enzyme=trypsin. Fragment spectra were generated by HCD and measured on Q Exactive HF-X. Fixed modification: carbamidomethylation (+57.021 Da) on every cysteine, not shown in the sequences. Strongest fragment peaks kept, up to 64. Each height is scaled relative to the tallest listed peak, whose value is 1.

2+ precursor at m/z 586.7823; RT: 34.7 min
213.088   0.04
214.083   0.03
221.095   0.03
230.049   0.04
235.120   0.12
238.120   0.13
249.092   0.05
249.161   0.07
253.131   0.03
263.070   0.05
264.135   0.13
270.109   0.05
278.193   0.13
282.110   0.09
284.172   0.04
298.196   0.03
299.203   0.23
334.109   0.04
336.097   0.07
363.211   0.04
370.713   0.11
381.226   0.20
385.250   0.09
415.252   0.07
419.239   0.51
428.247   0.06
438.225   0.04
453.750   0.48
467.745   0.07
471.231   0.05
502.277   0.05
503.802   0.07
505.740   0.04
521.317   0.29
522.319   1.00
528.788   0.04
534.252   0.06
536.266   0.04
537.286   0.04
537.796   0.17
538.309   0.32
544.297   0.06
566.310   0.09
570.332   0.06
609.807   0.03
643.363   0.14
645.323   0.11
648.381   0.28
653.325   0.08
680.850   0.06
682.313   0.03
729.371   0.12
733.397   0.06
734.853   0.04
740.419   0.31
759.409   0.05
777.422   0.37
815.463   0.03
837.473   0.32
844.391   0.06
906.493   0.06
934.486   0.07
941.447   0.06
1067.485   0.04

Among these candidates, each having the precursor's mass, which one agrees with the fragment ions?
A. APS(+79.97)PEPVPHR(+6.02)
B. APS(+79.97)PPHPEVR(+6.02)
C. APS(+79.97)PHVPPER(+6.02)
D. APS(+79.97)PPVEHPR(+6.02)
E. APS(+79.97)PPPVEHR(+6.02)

Answer: D
Matching the b and y ions to the spectrum gives 6 for A, 6 for B, 5 for C, 9 for D and 6 for E.

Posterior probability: 99%
Identified fragments: {"b3-H3PO4": 238.12, "y2": 278.19, "b3": 336.10, "y6++": 370.71, "y3": 415.25, "y7++": 419.24, "y8-H3PO4++": 453.75, "y9-H3PO4++": 502.28, "parent-H3PO4++": 537.80, "y4": 544.30, "y5": 643.36, "y6": 740.42, "y7": 837.47, "y8-H3PO4": 906.49}